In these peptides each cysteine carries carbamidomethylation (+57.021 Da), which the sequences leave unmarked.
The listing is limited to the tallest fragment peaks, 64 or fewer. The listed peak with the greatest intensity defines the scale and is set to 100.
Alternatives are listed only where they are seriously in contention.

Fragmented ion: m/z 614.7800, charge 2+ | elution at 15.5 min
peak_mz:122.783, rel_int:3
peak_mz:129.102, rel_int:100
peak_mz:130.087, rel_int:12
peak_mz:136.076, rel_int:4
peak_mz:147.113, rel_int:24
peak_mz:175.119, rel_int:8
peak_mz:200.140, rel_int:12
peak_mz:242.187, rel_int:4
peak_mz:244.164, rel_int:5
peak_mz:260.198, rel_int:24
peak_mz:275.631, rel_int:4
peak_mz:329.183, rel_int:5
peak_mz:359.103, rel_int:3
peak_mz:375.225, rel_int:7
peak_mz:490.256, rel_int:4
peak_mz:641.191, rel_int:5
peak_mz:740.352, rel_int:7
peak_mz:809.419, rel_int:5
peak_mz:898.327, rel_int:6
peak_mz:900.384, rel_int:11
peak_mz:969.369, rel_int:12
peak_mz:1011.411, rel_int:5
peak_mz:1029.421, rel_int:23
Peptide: AKECSYDDIK (very strong, 99%)
Precursor mass error: +1.1 ppm | Explained intensity: 87% | Bonds covered: 7 of 9 | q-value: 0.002 | Source protein: Glyceraldehyde-3-phosphate dehydrogenase (A0A3G2FQ33) | Protein positions: 107-116 | Specificity: one end was not made by the enzyme
Peaks accounted for: 129.102 (y_1-H2O), 147.113 (y_1), 260.198 (y_2), 1029.421 (y_8), 200.140 (b_2), 130.087 (y_1-NH3), 969.369 (b_8), 900.384 (y_7), 740.352 (y_6), 375.225 (y_3), 329.183 (b_3), 1011.411 (y_8-H2O), 136.076 (imm. Y), 242.187 (y_2-H2O), 490.256 (y_4)

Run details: Enzymatic digestion was performed using trypsin. Which instrument? Q Exactive HF.